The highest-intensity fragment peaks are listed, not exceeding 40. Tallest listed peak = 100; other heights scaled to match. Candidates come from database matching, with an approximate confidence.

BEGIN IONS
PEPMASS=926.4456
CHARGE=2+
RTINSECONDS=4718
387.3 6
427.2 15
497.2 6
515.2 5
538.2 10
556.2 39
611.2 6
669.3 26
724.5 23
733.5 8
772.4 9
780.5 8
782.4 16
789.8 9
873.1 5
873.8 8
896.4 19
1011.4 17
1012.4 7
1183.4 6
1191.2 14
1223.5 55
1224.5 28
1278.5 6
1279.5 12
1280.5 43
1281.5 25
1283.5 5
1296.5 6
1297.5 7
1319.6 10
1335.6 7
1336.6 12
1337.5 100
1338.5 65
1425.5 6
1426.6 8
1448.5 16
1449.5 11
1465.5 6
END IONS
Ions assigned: 427.2 y_5, 556.2 y_6, 669.3 y_7, 782.4 y_8, 896.4 y_9, 1011.4 y_10, 1223.5 y_12, 1280.5 y_13, 1337.5 y_14, 733.5 y_15++, 789.8 y_16++, 387.3 b_4, 515.2 b_5, 1183.4 b_12, 1296.5 b_13, 1425.5 b_14, 538.2 y_6-H2O, 1319.6 y_14-H2O, 1448.5 y_15-NH3, 724.5 y_15-H2O++, 873.8 y_18-H2O++, 497.2 b_5-H2O, 611.2 b_7-H2O, 1278.5 b_13-H2O, 1279.5 b_13-NH3, 1012.4 y_10 M+1, 1224.5 y_12 M+1, 1281.5 y_13 M+1, 1338.5 y_14 M+1, 1449.5 y_15-NH3 M+1
Best hit: SGELQGGPDDNLIEGGGTK(+8) (confidence 99%)
Mods: a heavy SILAC label on K19
Formula: C69[13C]6H122N20[15N]2O32
Calculated monoisotopic mass: 1850.8737 Da
Mass error: +1.6 ppm
Cleavages seen: 11 of 18
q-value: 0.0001
Protein: Exocyst complex component 4 (EXOC4, Q96A65)
Order not fixed by the main ion series: S1-E3, P8-D9, G15-K19

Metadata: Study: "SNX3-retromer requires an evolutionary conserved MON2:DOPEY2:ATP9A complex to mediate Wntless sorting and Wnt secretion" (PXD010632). Origin (species): Homo sapiens. The sample: strain: RPE-1; material: cell lysate; extract: GFP nanotrap immunoprecipitation; silac channels: GFP (light), GFP-SNX3 (medium), GFP-SNX12 (heavy). The peptides come from proteins digested with trypsin. Spectra were recorded on LTQ Orbitrap Velos using CID fragmentation. Low-resolution MS/MS; allow 0.5 m/z on fragment masses.